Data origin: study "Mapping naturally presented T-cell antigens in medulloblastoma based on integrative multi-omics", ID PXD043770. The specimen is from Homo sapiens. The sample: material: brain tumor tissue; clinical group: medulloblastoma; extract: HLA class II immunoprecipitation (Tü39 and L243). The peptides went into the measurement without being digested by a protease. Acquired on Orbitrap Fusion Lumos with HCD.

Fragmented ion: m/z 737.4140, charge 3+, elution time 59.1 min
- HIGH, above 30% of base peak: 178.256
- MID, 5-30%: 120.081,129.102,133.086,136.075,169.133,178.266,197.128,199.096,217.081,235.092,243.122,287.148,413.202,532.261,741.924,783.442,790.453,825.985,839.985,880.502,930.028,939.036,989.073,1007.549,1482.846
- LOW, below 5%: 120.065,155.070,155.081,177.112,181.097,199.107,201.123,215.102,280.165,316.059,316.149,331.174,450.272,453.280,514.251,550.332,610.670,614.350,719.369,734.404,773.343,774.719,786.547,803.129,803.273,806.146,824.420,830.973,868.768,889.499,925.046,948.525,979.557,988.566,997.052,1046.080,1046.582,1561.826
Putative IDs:
1. VPPGVAKPLFRSTQSLPTVDT (0.90)
Mods: none; Calculated mass: 2209.2107 Da; Precursor mass error: +4.3 ppm; Share of listed intensity explained: 37%; Protein: DNA excision repair protein ERCC-1 (ERCC1, P07992); Protein's organism: Homo sapiens; Precursor neutral mass: 2209.220 Da
Peaks accounted for:
120.07,y1
235.09,y2
532.26,y5
1561.83,y14
1007.55,y19++
197.13,b2
450.27,b5
783.44,b15++
839.99,b16++
939.04,b18++
988.57,b19++
1046.08,b20++
217.08,y2-H2O
316.15,y3-H2O
514.25,y5-H2O
830.97,b16-H2O++
930.03,b18-H2O++
979.56,b19-H2O++
169.13,a2
413.20,int(PTVD)
453.28,int(PGVAK)
550.33,int(PPGVAK)
120.08,imm F
989.07,b19++ isotope
1046.58,b20++ isotope